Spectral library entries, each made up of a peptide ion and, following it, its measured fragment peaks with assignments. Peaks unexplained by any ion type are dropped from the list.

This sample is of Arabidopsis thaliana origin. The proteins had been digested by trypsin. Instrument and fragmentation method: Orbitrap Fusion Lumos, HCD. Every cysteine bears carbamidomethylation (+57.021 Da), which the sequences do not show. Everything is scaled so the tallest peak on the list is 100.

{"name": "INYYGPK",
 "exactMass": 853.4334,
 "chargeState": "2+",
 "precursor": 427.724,
 "mz_values": [129.102, 130.086, 136.076, 147.113, 228.135, 244.166, 301.188, 464.251, 724.332, 741.358],
 "intensity_values": [100, 15, 74, 31, 11, 21, 13, 8, 10, 19],
 "ion": ["y1-H2O+", "y1-NH3+", "imm(Y)", "y1+", "b2+", "y2+", "y3+", "y4+", "y6-NH3+", "y6+"]}
Estimated probability: 0.99

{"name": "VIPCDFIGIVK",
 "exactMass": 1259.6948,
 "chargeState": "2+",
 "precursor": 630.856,
 "mz_values": [120.081, 129.102, 130.086, 147.113, 171.113, 185.165, 213.160, 230.096, 233.165, 246.182, 258.091, 261.161, 373.119, 416.289, 520.188, 524.781, 633.272, 676.442, 690.296, 791.472, 902.450, 951.503, 1048.557],
 "intensity_values": [40, 15, 5, 14, 5, 43, 12, 6, 31, 9, 9, 16, 8, 8, 7, 100, 5, 5, 10, 16, 5, 24, 39],
 "ion": ["imm(F)", "y1-H2O+", "y1-NH3+", "y1+", "IG internal", "a2+", "b2+", "PC-CO internal", "FI-CO internal", "y2+", "PC internal", "FI internal", "PCD internal", "y4+", "PCDF internal", "y9++", "PCDFI internal", "y6+", "PCDFIG internal", "y7+", "b8+", "y8+", "y9+"]}
Estimated probability: 0.99

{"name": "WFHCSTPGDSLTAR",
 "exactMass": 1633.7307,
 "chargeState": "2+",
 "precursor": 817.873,
 "mz_values": [159.092, 175.119, 246.156, 257.140, 270.105, 285.135, 298.098, 306.161, 330.178, 347.204, 385.130, 445.166, 453.205, 471.215, 486.178, 547.322, 603.251, 631.247, 642.298, 651.301, 662.349, 719.371, 724.837, 799.399, 801.319, 809.363, 899.462, 917.471, 986.492, 1004.503, 1146.520, 1147.509, 1164.532, 1301.590],
 "intensity_values": [5, 14, 4, 4, 9, 18, 35, 12, 3, 5, 4, 6, 14, 48, 5, 57, 5, 6, 8, 56, 3, 6, 5, 7, 5, 14, 3, 26, 7, 80, 6, 8, 100, 21],
 "ion": ["imm(W)", "y1+", "y2+", "FH-CO internal", "HC-CO internal", "FH internal", "HC internal", "a2+", "y3-NH3+", "y3+", "HCS internal", "FHC internal", "b3-H2O+", "b3+", "HCST internal", "y5+", "a4+", "b4+", "y12-H2O++", "y12++", "y6+", "y7+", "y13++", "y8-NH3+", "b6-H2O+", "prec-NH3++", "y9-H2O+", "y9+", "y10-H2O+", "y10+", "y11-H2O+", "y11-NH3+", "y11+", "y12+"]}
Estimated probability: 0.99